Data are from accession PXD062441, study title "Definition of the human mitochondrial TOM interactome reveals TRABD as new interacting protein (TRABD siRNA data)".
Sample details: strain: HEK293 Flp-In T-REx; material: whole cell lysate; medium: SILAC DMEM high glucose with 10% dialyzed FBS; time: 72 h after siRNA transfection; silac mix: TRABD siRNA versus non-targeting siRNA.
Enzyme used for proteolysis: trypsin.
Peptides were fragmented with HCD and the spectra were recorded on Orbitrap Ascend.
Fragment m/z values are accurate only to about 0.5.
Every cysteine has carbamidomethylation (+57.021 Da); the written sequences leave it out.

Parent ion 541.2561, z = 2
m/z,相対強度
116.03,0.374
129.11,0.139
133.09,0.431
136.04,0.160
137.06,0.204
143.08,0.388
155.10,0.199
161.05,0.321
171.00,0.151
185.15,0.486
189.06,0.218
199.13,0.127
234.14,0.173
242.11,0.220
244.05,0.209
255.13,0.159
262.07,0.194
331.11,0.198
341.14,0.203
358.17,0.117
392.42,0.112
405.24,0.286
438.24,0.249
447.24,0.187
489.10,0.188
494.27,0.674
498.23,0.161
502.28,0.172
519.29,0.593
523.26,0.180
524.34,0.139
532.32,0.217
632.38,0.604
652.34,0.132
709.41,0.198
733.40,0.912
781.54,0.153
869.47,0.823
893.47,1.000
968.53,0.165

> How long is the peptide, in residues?
It contains 9 residues.

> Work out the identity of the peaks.
155.10 is y1 +K(+8.01), 242.11 is y2 +S, 405.24 is y3 +Y, 519.29 is y4 +N, 632.38 is y5 +I, 733.40 is y6 +T, 893.47 is y7 +C, 447.24 is y7++, 498.23 is y8++ +T, 189.06 is b2 +ST, 137.06 is y1-H2O, 502.28 is y4-NH3, 438.24 is y7-H2O++, 171.00 is b2-H2O, 331.11 is b3-H2O, 161.05 is a2, 532.32 is prec-H2O++, 136.04 is Imm-Y

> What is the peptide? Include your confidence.
STCTINYSK(+8.01)
Probability: 99%

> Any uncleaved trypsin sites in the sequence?
No missed cleavages.

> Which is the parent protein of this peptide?
Alpha-aminoadipic semialdehyde dehydrogenase (ALDH7A1, P49419), residues 520 to 528.